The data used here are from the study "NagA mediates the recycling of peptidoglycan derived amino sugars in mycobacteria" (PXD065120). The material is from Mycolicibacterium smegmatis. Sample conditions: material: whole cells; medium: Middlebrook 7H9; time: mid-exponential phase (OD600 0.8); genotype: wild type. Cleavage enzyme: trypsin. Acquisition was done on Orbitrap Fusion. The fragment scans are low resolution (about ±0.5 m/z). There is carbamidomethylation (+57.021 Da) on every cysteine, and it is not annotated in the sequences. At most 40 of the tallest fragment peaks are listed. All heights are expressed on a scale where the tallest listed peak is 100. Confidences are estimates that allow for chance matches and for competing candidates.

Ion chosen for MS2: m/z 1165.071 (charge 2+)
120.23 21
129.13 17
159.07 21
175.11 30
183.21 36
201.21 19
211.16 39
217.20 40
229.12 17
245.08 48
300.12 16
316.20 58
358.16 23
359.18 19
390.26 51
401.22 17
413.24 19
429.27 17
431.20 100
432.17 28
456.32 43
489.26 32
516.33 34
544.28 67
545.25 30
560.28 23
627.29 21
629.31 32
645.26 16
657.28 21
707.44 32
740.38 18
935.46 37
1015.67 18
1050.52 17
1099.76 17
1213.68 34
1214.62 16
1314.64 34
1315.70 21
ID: IPFADLTEQTYDEVFAVNTR
Chance of being right: 0.99
PTMs: none; Molecular formula: C105H157N25O35; Matched intensity: 57%; Cleavages seen: 14 of 19; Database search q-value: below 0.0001; Protein: 3-ketoacyl-ACP/CoA redutase (MSMEG_2029, A0QU03); Position in protein: 102-121; Stretches of unproven order: I1-P2, T7-Q9, E13-V14, N18-T19
Matched peaks: 120.23 immonium F; 175.11 y1; 183.21 a2; 211.16 b2; 358.16 b3; 390.26 y3; 401.22 a4; 429.27 b4; 489.26 y4; 544.28 b5; 545.25 b5+i; 560.28 y5; 629.31 a6; 657.28 b6; 707.44 y6; 740.38 b7-H2O; 935.46 y8; 1015.67 b9; 1050.52 y9; 1099.76 y19-H2O²⁺; 1213.68 y10; 1214.62 y10+i; 1314.64 y11; 1315.70 y11+i